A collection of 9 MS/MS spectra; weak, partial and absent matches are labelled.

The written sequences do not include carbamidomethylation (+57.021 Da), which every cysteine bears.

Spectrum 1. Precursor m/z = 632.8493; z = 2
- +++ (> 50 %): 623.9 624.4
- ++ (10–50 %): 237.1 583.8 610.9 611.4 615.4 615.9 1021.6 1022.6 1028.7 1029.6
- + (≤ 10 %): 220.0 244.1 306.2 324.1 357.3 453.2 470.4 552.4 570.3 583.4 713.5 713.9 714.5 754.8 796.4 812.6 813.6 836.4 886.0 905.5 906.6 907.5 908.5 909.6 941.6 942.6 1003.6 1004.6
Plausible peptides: {"VHSEVENILPK": "99%"}
Error: +1.4 ppm
Explained intensity: 47%
Assignments: 237.1 b2, 244.1 y2, 306.2 b3-H2O, 324.1 b3, 357.3 y3, 453.2 b4, 470.4 y4, 552.4 b5, 583.4 y10++, 623.9 p-H2O++, 713.5 y6, 812.6 y7, 813.6 y7 iso1, 908.5 b8, 941.6 y8, 1003.6 b9-H2O, 1004.6 b9-NH3, 1021.6 b9, 1022.6 b9 iso1, 1028.7 y9

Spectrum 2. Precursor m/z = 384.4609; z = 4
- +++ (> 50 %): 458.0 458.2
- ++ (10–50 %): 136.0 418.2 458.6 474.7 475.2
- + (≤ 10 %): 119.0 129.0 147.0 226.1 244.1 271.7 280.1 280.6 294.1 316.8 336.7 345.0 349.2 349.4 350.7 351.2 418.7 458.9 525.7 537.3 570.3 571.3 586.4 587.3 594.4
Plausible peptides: {"[Gln->pyro-Glu]-QQVGEPLRGEITPK": "99%"}
Error: -0.4 ppm
Explained intensity: 29%
Assignments: 147.0 y1, 244.1 y2, 294.1 y5++, 345.0 y3, 458.2 y4, 474.7 b9++

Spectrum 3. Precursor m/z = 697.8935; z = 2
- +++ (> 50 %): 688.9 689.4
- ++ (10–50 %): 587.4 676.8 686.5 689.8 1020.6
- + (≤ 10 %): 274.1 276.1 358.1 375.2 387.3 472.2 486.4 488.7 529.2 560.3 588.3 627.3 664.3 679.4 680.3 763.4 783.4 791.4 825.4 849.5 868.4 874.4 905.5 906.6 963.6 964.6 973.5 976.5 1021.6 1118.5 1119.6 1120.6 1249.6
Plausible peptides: {"QFVGGGYVTVLVR": "99%"}
Error: +0.5 ppm
Explained intensity: 63%
Assignments: 274.1 y2, 276.1 b2, 358.1 b3-NH3, 375.2 b3, 387.3 y3, 472.2 b5-NH3, 486.4 y4, 529.2 b6-NH3, 560.3 y11++, 587.4 y5, 588.3 y5 iso1, 686.5 y6, 688.9 p-H2O++, 791.4 b8-NH3, 849.5 y7, 906.6 y8, 963.6 y9, 964.6 y9 iso1, 1020.6 y10, 1021.6 y10 iso1, 1119.6 y11, 1120.6 y11 iso1

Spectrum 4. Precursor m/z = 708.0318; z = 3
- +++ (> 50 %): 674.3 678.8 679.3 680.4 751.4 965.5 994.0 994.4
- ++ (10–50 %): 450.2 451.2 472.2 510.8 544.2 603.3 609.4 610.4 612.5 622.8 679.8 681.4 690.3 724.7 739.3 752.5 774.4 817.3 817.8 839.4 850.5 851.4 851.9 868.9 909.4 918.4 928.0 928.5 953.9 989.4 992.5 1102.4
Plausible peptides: {"AGADACERVGDGLVAAHIIAR": "90%"}
Error: -0.6 ppm
Explained intensity: 31%
Assignments: 472.2 y4, 510.8 y10++, 609.4 y5, 610.4 y5 iso1, 680.4 y6, 681.4 y6 iso1, 724.7 y14++, 751.4 y7, 752.5 y7 iso1, 817.3 b17-NH3++ or b17-H2O++, 850.5 y8, 868.9 y16++, 1102.4 b11

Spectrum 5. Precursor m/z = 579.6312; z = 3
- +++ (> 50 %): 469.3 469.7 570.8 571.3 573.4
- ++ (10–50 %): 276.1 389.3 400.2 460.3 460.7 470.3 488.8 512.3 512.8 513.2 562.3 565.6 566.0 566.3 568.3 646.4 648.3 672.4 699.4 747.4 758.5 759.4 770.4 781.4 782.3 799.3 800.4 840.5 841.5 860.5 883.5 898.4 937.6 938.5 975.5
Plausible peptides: no peptide assigned

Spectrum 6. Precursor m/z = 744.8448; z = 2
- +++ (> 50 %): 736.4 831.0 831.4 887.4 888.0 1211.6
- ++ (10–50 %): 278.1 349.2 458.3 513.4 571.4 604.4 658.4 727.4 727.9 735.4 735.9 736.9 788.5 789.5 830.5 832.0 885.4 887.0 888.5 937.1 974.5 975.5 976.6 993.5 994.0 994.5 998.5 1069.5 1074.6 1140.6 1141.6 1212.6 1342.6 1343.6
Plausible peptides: no reliable match

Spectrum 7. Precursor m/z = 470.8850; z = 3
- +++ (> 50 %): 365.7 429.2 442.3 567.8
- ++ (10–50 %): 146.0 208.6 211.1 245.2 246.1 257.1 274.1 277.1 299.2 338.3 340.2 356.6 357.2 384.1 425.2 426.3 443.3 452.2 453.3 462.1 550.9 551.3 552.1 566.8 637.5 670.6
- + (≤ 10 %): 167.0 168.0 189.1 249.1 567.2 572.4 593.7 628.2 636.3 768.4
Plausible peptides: no reliable match

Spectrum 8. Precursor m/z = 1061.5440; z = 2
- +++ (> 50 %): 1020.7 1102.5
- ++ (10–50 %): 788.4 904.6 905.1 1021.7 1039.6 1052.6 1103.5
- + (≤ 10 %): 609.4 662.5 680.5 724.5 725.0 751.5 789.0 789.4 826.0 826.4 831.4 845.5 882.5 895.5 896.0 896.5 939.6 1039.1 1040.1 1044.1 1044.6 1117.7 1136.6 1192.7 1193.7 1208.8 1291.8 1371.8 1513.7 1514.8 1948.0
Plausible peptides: {"AGADACERVGDGLVAAHIIAR": "99%"}
Error: -0.7 ppm
Explained intensity: 74%
Assignments: 609.4 y5, 662.5 y6-H2O, 680.5 y6, 724.5 y14++, 751.5 y7, 826.0 b17++, 831.4 b8, 895.5 y17-H2O++, 904.6 y17++, 1020.7 y10, 1021.7 y10 iso1, 1052.6 p-H2O++, 1102.5 b11, 1103.5 b11 iso1, 1117.7 y11-H2O, 1192.7 y12, 1193.7 y12 iso1, 1291.8 y13, 1513.7 b16, 1514.8 b16 iso1, 1948.0 b20

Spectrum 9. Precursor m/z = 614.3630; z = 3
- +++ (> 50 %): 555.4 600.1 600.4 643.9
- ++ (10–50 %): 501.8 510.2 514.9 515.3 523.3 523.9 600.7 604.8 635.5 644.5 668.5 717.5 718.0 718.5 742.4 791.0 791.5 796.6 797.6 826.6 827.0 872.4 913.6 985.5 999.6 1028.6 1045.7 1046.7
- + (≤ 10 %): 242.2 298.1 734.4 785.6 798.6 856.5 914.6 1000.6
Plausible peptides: {"ALSDQTGLTLPTVGKLVK": "50%"}
Assignments: 515.3 b5, 600.1 b12++, 785.6 y15++

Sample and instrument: Proteins were digested with trypsin. Measurements were performed with LTQ Orbitrap Elite as the instrument. MS2 resolution: low (0.5 m/z tolerance).